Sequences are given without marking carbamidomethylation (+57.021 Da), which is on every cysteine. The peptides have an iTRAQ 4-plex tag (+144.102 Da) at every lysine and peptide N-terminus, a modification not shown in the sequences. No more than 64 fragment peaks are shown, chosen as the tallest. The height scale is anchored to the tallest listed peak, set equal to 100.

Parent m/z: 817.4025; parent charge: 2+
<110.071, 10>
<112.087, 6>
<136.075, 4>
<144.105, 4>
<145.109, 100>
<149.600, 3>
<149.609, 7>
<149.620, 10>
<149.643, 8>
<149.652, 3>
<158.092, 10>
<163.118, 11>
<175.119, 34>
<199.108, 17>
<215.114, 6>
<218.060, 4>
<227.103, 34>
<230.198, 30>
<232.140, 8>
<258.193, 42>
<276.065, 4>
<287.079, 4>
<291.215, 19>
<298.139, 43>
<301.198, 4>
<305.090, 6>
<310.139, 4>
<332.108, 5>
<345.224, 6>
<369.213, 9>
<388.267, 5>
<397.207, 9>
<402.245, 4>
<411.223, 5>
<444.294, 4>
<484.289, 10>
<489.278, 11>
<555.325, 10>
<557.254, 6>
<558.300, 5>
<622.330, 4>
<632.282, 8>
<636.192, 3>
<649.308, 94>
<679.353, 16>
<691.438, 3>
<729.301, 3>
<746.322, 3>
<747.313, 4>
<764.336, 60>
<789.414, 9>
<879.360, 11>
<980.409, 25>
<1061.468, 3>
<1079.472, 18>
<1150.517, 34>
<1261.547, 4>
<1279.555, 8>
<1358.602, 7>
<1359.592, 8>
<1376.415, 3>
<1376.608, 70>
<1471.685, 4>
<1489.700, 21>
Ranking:
#1 LPEAVTDDCGSLGR (prob. 99%)
Formula: C64[13C]3H112N19[15N]O25S; Theoretical neutral mass: 1632.7899 Da; Bonds covered: 12 of 13; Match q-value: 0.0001; Protein: Prominin-2 (Prom2, Q3UUY6); Position in protein: 22-35; Organism: Mus musculus; Residues the ladder does not order: G10-S11
Assignments: 145.109 is tag ion, 649.308 is y6, 1376.608 is y13, 764.336 is y7, 298.139 is int(PEA), 258.193 is b1, 175.119 is y1, 227.103 is int(PE), 1150.517 is y11, 230.198 is a1, 980.409 is y9, 1079.472 is y10, 199.108 is int(PE-CO), 879.360 is y8, 489.278 is y5, 484.289 is b3, 555.325 is b4, 158.092 is y1-NH3, 397.207 is int(PEAV), 232.140 is y2, 1279.555 is y12, 632.282 is y6-NH3, 1359.592 is y13-NH3, 1358.602 is y13-H2O, 215.114 is y2-NH3, 305.090 is int(CGS), 345.224 is y3, 112.087 is imm. R-NH3, 332.108 is int(TDD), 1261.547 is y12-H2O, 276.065 is int(DC), 287.079 is int(CGS-H2O), 747.313 is y7-NH3, 218.060 is int(CG), 746.322 is y7-H2O, 1061.468 is y10-H2O

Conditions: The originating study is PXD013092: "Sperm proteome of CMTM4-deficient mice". Source species: Mus musculus. For digestion, trypsin was used. Tandem mass spectra were obtained on Q Exactive.